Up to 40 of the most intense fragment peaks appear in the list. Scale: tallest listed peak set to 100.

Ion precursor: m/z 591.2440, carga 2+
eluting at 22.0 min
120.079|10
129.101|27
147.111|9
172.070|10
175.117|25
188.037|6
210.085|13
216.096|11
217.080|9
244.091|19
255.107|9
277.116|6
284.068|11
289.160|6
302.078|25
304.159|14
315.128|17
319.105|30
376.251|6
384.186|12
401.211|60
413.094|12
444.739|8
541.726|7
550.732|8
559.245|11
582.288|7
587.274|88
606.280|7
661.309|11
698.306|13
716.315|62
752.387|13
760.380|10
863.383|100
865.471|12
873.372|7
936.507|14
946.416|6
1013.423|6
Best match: NGM(+15.99)FEGEPER
Confidence: 0.99
Modified residues: oxidation on M3 | Formula: C48H72N14O19S | Error: -7.1 ppm | Intensity explained: 65% | Backbone bonds with an ion: 7 of 9 | Source protein: Ribosomal RNA small subunit methyltransferase H (rsmH, A5FIX6) | Position in protein: 252-261 | Organism: Flavobacterium johnsoniae | Measured neutral mass: 1180.473 Da | Order taken from the database: N1-G2, G6-E7
Assignments: 863.38 -> y7 | 587.27 -> y5 | 716.32 -> y6 | 401.21 -> y3 | 319.11 -> b3 | 302.08 -> b3-NH3 | 175.12 -> y1 | 304.16 -> y2 | 698.31 -> y6-H2O | 384.19 -> y3-NH3 | 559.25 -> precursor-CH4SO++ | 120.08 -> Imm-F | 172.07 -> b2 | 255.11 -> b3-CH4SO | 946.42 -> y8-CH4SO | 277.12 -> int(FE)

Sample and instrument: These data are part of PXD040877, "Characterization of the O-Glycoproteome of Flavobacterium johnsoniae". This one is from Flavobacterium johnsoniae UW101. Cleaved with trypsin. Tandem mass spectra were obtained on Orbitrap Fusion Lumos.